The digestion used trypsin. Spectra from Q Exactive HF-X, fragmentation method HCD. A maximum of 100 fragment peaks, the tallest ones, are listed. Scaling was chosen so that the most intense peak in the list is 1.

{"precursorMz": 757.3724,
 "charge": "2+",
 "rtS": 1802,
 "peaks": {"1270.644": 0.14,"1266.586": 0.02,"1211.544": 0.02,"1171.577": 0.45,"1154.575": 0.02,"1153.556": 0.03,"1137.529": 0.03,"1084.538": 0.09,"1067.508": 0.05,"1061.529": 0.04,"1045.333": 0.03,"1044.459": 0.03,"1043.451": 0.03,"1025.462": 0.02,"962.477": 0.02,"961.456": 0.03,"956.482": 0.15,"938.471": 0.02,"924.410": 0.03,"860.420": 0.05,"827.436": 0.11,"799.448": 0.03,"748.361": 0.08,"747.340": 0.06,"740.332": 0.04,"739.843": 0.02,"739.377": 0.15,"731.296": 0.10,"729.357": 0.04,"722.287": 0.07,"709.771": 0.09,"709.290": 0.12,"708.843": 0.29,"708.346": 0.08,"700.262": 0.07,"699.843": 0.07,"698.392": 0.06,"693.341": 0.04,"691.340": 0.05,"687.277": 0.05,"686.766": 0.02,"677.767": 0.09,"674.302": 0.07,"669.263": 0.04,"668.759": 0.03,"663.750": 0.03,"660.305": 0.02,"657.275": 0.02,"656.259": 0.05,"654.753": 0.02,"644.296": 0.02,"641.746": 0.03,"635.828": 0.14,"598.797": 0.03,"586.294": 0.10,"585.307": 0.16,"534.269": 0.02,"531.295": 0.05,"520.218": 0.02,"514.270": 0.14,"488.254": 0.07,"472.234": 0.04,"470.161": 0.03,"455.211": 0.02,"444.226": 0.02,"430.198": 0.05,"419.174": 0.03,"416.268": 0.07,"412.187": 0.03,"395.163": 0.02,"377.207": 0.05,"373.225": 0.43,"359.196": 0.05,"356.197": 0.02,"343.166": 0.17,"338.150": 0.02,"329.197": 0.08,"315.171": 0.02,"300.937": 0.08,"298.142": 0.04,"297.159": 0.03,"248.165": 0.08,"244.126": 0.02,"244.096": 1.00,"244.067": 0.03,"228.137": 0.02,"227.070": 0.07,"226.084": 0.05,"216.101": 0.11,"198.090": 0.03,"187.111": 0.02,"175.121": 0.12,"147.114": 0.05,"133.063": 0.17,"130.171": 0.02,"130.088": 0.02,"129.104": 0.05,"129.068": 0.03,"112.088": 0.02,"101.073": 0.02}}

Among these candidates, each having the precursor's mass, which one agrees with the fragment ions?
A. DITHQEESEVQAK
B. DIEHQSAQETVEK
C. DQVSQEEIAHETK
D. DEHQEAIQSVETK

C = DQVSQEEIAHETK. Counting the matched b and y ions gives 2 for A, 3 for B, 17 for C and 6 for D.

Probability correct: 99%
Marked peaks: 101.073 = Q immonium; 129.104 = y1-H2O; 130.088 = y1-NH3; 147.114 = y1; 187.111 = VS internal; 216.101 = a2; 226.084 = b2-H2O; 227.070 = b2-NH3; 228.137 = QV internal; 244.096 = b2; 248.165 = y2; 315.171 = a3; 338.150 = AHE internal; 343.166 = b3; 359.196 = y3-H2O; 377.207 = y3; 412.187 = b4-H2O; 430.198 = b4; 514.270 = y4; 534.269 = y9-NH3++; 585.307 = y5; 586.294 = y10++; 635.828 = y11++; 691.340 = y12-NH3++; 698.392 = y6; 748.361 = precursor-H2O++; 827.436 = y7; 938.471 = y8-H2O; 956.482 = y8; 1067.508 = y9-NH3; 1084.538 = y9; 1137.529 = b10; 1153.556 = y10-H2O; 1171.577 = y10; 1266.586 = b11; 1270.644 = y11